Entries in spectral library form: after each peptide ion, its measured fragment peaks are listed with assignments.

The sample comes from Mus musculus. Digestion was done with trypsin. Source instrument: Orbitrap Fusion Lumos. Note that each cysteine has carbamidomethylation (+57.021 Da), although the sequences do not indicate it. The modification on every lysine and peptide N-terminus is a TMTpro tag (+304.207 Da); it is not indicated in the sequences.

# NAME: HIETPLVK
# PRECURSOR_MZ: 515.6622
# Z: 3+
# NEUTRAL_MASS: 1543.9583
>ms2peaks
110.072 : 0.26 imm(H)
120.164 : 0.05
136.076 : 0.05
175.119 : 0.07
183.149 : 0.26 internal PL-CO
207.645 : 0.16
211.146 : 0.11 internal PL
221.641 : 0.25 b1(2+)
230.172 : 0.13
274.638 : 0.05
278.183 : 0.08 b2(2+)
305.215 : 0.09 whole tag
323.228 : 0.06
342.706 : 0.14 b3(2+)
361.576 : 0.05
384.226 : 0.22 b4-H2O(2+)
393.231 : 0.08 b4(2+)
396.591 : 0.05
414.282 : 0.25 a1
419.744 : 0.07
441.270 : 0.13
442.276 : 1.00 b1
451.323 : 0.54 y1
550.392 : 0.49 y2
555.361 : 0.15 b2
656.422 : 0.05
663.478 : 0.23 y3
684.403 : 0.15 b3
760.534 : 0.16 y4
1482.521 : 0.05
Estimated confidence: 99%